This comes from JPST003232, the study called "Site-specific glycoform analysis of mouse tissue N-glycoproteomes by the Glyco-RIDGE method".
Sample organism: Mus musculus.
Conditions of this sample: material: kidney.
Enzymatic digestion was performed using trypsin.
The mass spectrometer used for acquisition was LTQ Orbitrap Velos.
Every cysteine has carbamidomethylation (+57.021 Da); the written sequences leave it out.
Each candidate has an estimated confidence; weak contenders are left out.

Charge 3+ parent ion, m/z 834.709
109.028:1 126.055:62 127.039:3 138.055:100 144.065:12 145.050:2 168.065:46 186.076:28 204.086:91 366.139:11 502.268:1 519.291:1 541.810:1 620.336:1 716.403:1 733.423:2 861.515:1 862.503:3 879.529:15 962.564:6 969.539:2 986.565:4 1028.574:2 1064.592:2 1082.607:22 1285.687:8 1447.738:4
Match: KLN(+1622.58)YTLK
Probability: 0.90
Molecular formula: C103H172N14O56
Calculated mass: 2501.1042 Da
Explained intensity: 80%
Cleavages seen: 3 of 6
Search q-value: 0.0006
Protein: Aminopeptidase N (Anpep, P97449)
Location: 126-132
Protein's organism: Mus musculus
Stretches of unproven order: K1-Y4
Peak labels:
* 138.055 = HexNAc fragment oxonium
* 144.065 = HexNAc fragment oxonium
* 168.065 = HexNAc-2H2O oxonium
* 186.076 = HexNAc-H2O oxonium
* 204.086 = HexNAc oxonium
* 366.139 = HexHexNAc oxonium
* 502.268 = b4-NH3
* 519.291 = b4
* 541.810 = Y1++
* 620.336 = b5
* 716.403 = b6-NH3
* 733.423 = b6
* 879.529 = Y0
* 1082.607 = Y1
* 1285.687 = Y2
* 1447.738 = Y3